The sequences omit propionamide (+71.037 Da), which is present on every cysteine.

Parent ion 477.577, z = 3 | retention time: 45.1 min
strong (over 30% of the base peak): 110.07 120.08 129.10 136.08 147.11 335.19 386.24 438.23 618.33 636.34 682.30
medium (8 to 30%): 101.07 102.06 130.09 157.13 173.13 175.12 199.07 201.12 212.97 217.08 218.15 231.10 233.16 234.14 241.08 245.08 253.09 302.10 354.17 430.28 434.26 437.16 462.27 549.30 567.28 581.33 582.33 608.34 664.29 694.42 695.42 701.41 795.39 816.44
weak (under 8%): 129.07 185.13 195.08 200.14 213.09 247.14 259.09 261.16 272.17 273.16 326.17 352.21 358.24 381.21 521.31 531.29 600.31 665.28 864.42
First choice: KGSIYSLN(+0.98)EGYAK (prob. 0.99)
Mods: deamidation on N8
Calculated mass: 1429.7089 Da
Matched intensity: 54%
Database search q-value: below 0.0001
Neutral mass: 1429.709 Da
Stretches of unproven order: K1-S3
Matched peaks: 147.11 = y1+ | 218.15 = y2+ | 381.21 = y3+ | 438.23 = y4+ | 567.28 = y5+ | 682.30 = y6+ | 795.39 = y7+ | 273.16 = b3+ | 386.24 = b4+ | 549.30 = b5+ | 636.34 = b6+ | 129.10 = y1-H2O+ | 130.09 = y1-NH3+ | 200.14 = y2-H2O+ | 201.12 = y2-NH3+ | 664.29 = y6-H2O+ | 665.28 = y6-NH3+ | 531.29 = b5-H2O+ | 618.33 = b6-H2O+ | 521.31 = a5+ | 608.34 = a6+ | 217.08 = internal N(+0.98)E-CO | 245.08 = internal N(+0.98)E | 302.10 = internal N(+0.98)EG | 102.06 = imm(E) | 136.08 = imm(Y)

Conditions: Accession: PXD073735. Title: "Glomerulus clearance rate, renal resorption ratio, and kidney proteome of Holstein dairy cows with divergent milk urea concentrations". Sample source (organism): Bos taurus. Cleaved with trypsin. The peptides were measured on Q Exactive HF.